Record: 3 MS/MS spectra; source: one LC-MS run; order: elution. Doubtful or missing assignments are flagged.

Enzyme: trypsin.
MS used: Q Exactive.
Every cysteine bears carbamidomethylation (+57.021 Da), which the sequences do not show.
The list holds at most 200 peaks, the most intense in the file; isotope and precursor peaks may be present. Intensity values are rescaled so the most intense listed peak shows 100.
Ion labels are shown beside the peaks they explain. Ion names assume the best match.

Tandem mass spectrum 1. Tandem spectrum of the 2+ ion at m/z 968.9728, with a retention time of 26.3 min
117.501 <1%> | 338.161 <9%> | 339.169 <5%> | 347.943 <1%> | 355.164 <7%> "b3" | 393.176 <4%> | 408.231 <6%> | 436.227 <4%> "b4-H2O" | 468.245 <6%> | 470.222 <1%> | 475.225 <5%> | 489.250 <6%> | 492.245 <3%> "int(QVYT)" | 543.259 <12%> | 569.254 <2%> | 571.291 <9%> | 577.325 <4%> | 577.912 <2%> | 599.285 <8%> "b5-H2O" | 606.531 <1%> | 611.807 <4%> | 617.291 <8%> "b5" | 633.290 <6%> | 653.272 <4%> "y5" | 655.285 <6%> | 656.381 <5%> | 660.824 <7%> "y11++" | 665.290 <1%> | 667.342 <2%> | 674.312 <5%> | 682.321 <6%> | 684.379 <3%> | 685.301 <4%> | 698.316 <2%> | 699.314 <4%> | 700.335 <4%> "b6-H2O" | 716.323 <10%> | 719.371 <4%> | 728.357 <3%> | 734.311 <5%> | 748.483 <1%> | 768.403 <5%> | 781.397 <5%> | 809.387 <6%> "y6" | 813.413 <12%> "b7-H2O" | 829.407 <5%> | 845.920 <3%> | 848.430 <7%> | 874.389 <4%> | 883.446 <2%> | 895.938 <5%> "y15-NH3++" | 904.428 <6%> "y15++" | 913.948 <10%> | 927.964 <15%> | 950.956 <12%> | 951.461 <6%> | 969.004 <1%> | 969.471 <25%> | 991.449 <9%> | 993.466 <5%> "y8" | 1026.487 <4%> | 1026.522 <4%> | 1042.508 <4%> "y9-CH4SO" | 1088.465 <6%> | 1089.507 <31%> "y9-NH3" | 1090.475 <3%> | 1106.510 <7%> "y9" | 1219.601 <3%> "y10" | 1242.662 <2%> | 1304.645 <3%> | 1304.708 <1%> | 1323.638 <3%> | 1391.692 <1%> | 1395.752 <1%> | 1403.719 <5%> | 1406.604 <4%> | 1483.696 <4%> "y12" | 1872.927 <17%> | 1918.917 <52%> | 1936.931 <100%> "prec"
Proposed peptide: EPQVYTLP[+15.9949]PSREEM[+15.9949]TK
Posterior probability: 65%
Next best: EPQVYTLPP[+15.9949]SREEM[+15.9949]TK (10%)

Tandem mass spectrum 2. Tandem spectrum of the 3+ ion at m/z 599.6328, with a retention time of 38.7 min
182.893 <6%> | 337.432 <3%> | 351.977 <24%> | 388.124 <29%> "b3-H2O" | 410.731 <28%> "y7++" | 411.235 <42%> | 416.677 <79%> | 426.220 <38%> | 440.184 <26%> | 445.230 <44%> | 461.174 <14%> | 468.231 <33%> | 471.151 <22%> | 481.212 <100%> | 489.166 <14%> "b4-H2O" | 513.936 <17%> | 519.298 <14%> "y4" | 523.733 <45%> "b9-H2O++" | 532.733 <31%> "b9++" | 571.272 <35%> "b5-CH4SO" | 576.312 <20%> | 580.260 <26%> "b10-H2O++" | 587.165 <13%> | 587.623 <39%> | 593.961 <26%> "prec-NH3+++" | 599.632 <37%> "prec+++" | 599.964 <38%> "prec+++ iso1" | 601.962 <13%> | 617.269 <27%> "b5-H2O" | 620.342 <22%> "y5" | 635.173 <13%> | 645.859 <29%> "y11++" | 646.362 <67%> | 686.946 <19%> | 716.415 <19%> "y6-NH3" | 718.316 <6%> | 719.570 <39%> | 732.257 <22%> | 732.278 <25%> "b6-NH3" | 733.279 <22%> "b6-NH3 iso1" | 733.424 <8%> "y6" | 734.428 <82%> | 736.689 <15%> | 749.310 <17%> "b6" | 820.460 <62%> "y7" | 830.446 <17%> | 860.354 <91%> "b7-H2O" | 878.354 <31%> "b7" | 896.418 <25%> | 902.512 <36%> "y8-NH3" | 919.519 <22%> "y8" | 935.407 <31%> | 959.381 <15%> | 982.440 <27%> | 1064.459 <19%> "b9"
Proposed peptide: EEM[+15.9949]TKNQ[+0.9840]VSLTCLVK
Posterior probability: 60%
Next best: EEM[+15.9949]TKN[+0.9840]QVSLTCLVK (35%)

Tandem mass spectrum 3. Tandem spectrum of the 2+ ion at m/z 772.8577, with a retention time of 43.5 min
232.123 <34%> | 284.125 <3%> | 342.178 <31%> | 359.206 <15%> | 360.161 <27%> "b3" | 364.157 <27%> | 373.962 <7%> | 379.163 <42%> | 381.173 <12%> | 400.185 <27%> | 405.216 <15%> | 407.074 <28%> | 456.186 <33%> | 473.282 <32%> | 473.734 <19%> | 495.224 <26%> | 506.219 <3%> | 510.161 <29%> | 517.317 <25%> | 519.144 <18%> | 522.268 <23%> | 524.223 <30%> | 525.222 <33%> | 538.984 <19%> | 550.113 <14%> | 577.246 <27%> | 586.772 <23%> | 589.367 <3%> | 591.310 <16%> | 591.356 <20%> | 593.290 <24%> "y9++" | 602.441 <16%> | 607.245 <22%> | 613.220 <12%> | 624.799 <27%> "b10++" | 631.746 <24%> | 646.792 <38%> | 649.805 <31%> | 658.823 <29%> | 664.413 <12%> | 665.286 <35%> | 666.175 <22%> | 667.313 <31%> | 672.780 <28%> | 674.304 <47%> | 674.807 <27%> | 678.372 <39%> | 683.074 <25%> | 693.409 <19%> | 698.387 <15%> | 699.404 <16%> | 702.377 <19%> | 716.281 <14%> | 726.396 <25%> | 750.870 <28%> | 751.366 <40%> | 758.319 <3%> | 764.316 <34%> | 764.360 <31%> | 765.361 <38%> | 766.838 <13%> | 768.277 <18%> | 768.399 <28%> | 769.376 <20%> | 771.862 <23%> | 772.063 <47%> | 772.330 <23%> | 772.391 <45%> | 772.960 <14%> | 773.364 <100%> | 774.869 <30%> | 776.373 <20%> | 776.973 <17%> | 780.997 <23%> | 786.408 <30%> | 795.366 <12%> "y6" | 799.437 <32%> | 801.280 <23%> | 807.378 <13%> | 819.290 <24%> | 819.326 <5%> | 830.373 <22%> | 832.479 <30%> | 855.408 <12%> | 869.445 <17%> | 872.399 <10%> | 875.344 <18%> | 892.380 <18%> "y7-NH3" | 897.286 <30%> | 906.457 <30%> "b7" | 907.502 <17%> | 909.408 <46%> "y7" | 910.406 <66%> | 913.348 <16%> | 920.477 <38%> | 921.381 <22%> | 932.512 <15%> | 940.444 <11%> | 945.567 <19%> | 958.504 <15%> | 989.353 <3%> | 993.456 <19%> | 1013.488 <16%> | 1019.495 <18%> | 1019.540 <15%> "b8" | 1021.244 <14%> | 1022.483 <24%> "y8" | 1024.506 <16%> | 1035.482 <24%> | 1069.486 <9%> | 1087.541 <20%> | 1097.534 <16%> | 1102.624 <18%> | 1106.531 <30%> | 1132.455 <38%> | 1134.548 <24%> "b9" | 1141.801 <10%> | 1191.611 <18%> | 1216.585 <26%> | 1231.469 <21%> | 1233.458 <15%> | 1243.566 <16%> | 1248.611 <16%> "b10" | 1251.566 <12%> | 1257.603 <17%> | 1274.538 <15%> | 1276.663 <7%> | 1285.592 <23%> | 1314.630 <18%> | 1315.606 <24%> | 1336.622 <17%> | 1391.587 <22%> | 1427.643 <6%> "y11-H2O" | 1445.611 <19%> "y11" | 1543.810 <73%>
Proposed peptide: VMEYINRLDNYD
Posterior probability: 80%